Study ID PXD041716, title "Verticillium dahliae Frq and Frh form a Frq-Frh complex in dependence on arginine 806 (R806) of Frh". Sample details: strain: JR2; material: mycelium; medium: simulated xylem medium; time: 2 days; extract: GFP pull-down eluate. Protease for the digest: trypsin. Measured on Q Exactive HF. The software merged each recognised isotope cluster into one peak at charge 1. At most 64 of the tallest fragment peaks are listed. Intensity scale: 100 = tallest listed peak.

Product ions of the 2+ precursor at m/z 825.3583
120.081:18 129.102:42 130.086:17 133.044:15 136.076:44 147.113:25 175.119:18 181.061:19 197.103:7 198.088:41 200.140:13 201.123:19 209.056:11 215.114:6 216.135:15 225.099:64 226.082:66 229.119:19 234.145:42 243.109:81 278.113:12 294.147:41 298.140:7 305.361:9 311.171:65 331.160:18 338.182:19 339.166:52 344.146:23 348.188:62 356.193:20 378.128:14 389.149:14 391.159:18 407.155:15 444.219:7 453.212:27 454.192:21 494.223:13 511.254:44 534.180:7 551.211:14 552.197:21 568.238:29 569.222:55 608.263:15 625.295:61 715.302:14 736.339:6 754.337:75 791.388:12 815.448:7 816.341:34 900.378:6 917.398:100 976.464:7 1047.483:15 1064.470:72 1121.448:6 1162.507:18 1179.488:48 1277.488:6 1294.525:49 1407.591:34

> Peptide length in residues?
Its length is 13 residues.

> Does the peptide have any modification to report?
No, there is none to report.

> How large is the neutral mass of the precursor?
M = (m/z − 1.00728) × 2 = 1648.702 Da.

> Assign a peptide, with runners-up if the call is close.
  QNIDDFYENYNSK	99%

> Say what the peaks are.
917.398 is y7 | 243.109 is b2 | 754.337 is y6 | 1064.470 is y8 | 226.082 is b2-NH3 | 225.099 is b2-H2O | 348.188 is y3 | 625.295 is y5 | 569.222 is b5-NH3 | 339.166 is b3-NH3 | 1294.525 is y10 | 1179.488 is y9 | 511.254 is y4 | 136.076 is Imm-Y | 234.145 is y2 | 129.102 is y1-H2O | 568.238 is b5-H2O | 453.212 is b4-H2O | 147.113 is y1 | 344.146 is internal IDD | 454.192 is b4-NH3 | 356.193 is b3 | 338.182 is b3-H2O | 201.123 is internal ID-CO | 229.119 is internal ID | 120.081 is Imm-F | 331.160 is y3-NH3 | 130.086 is y1-NH3 | 216.135 is y2-H2O | 608.263 is y5-NH3 | 407.155 is internal YEN | 715.302 is b6-H2O | 389.149 is internal YEN-H2O | 378.128 is internal DDF | 494.223 is y4-NH3 | 278.113 is internal NY | 900.378 is y7-NH3 | 1277.488 is y10-NH3 | 1121.448 is b9-H2O | 215.114 is a2

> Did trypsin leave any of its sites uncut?
Missed cleavages: none.